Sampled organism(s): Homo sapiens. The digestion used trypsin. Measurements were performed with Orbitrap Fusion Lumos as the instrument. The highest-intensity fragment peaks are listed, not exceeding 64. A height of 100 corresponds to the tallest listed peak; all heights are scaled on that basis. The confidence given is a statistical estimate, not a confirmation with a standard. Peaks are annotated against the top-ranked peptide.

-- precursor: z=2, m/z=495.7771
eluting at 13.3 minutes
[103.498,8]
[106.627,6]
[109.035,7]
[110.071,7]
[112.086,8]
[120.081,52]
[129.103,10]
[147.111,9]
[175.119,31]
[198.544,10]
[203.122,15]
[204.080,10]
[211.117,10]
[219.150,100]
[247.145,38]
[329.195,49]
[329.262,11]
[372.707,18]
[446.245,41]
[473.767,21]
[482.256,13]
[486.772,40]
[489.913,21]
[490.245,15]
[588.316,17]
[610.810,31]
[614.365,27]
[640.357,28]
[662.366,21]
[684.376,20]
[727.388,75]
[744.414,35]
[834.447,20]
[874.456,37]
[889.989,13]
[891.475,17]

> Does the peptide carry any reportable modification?
Negative.

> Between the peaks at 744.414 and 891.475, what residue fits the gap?
The interval measures 147.061 and matches phenylalanine (F), residue mass 147.068.

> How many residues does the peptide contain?
9 residues.

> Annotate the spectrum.
y1 +R (175.119) | y3 +PG (329.195) | y7 (744.414) | y7 2+ (372.707) | y8 +F (891.475) | y8 2+ (446.245) | b2 +VF (247.145) | b6 (662.366) | y6-NH3 (640.357) | y7-NH3 (727.388) | y8-NH3 (874.456) | a2 (219.150) | precursor-H2O 2+ (486.772) | R-NH3 immonium (112.086) | F immonium (120.081)

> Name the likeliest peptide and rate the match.
VFSTARPGR
Reliability: 0.95

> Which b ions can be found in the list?
b2 and b6.

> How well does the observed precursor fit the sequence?
The theoretical m/z is 495.7776, which gives an error of -1.0 ppm.

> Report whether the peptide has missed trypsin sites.
Count: 0.

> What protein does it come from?
Telomerase Cajal body protein 1 (WRAP53, Q9BUR4), residues 302 to 310.